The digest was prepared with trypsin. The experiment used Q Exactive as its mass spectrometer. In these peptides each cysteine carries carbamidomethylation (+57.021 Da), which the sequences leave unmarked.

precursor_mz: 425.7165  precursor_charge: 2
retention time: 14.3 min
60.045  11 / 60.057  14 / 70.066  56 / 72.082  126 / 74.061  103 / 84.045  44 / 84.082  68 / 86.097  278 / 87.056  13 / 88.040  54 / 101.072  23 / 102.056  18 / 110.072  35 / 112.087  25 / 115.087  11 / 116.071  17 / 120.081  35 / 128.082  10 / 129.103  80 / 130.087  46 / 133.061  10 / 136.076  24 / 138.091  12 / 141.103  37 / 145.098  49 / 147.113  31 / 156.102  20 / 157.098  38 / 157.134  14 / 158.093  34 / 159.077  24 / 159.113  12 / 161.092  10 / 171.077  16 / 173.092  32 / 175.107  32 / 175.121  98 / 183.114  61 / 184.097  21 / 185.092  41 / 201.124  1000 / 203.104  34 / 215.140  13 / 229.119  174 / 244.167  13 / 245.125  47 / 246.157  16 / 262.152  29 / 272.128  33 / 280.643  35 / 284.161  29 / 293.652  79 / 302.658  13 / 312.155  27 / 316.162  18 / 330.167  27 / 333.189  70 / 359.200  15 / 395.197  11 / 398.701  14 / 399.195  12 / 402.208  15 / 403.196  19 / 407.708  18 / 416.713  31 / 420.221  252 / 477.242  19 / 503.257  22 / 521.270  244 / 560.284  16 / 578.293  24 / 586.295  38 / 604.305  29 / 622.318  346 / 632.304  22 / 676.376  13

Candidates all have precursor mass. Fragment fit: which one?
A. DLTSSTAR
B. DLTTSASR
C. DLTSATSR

B

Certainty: 99%
Fragment annotation: a2 (201.124); y6 (622.318); imm L/I (86.097); y4 (420.221); y5 (521.270); b2 (229.119); imm T (74.061); y1 (175.121); y3 (333.189); a1 (88.040); y2-NH3 (245.125); internal TT-H2O (185.092); y1-NH3 (158.093); internal TT (203.104); internal TT-CO (175.107); prec-H2O++ (416.713); y6-H2O (604.305); y2 (262.152); b3-H2O (312.155); b3 (330.167); imm R-NH3 (112.087); internal SA (159.077); y5-H2O (503.257); y4-NH3 (403.196); y3-NH3 (316.162); y7-H2O++ (359.200); y4-H2O (402.208); internal LT (215.140); y6-H2O++ (302.658); imm S (60.045)